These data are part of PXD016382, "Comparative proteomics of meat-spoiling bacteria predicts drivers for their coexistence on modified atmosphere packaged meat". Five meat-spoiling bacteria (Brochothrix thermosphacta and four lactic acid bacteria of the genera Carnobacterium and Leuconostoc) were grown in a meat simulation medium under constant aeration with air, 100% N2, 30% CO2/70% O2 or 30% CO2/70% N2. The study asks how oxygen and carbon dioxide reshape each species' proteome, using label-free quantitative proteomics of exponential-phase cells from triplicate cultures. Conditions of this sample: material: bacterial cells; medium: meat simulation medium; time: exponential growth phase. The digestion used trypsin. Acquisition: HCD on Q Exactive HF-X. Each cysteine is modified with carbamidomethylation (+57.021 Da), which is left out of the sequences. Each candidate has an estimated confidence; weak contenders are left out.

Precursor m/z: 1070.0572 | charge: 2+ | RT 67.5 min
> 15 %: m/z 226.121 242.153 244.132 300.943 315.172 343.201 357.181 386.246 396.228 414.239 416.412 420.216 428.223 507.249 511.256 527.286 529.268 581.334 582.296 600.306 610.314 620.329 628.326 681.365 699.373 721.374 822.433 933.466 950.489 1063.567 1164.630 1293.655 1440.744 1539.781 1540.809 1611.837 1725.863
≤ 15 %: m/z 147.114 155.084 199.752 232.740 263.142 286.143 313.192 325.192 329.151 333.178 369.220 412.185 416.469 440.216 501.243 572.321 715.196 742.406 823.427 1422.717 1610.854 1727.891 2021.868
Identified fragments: y13 = 1440.744 | b4 = 315.172 | b7 = 600.306 | y12 = 1293.655 | y11 = 1164.630 | y8 = 822.433 | b7-H2O = 582.296 | y5 = 507.249 | y9 = 950.489 | b5 = 414.239 | b3-H2O = 226.121 | b6-H2O = 511.256 | b8-H2O = 681.365 | b3 = 244.132 | y10 = 1063.567 | y14 = 1539.781 | internal AAVD = 357.181 | y7 = 721.374 | b6 = 529.268 | y16 = 1725.863 | b8 = 699.373 | internal IQ = 242.153 | b5-H2O = 396.228 | y4 = 420.216 | a5 = 386.246 | y6 = 620.329 | y9-NH3 = 933.466 | internal TIQ = 343.201 | y15 = 1610.854 | y3 = 333.178 | y13-H2O = 1422.717 | internal TIQ-H2O = 325.192 | internal AVD = 286.143 | b2-H2O = 155.084 | y1 = 147.114
Peptide candidates:
* ATAAVDAVFETIQTTLSSGEK (almost certain)
Mods: none | Elemental formula: C92H151N23O35 | Calculated mass: 2138.0743 Da | Precursor mass error: +11.9 ppm | Share of listed intensity explained: 73% | Backbone bonds with an ion: 17 of 20 | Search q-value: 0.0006 | Protein match: DNA-binding protein HU (RAK27_17515, A0AAW9KA31) | Organism: Carnobacterium maltaromaticum